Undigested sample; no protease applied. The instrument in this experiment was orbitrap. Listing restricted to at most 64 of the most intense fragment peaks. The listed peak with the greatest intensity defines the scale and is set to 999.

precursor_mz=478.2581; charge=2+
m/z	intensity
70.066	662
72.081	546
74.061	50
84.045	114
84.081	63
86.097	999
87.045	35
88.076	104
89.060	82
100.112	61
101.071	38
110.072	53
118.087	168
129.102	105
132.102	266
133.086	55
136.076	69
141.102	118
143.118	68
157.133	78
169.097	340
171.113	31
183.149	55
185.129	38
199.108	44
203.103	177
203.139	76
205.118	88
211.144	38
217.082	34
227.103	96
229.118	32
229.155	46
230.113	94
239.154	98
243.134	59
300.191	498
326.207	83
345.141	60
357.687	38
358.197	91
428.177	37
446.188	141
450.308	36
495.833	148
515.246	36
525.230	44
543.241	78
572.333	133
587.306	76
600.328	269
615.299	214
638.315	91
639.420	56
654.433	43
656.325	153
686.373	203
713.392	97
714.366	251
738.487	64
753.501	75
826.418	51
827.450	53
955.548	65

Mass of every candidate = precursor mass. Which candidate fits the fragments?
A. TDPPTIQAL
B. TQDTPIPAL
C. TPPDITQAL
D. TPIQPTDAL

The answer is B.

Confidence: near certain, 99%
Fragment matches: Imm-P (70.07), a1 (74.06), Imm-Q-NH3 (84.05), Imm-L/I (86.10), Imm-Q (101.07), y1 (132.10), y2-H2O (185.13), y2 (203.14), b2 (230.11), y3 (300.19), b3 (345.14), b4-H2O (428.18), b4 (446.19), a5 (515.25), b5-H2O (525.23), b5 (543.24), b6-H2O (638.32), b6 (656.33)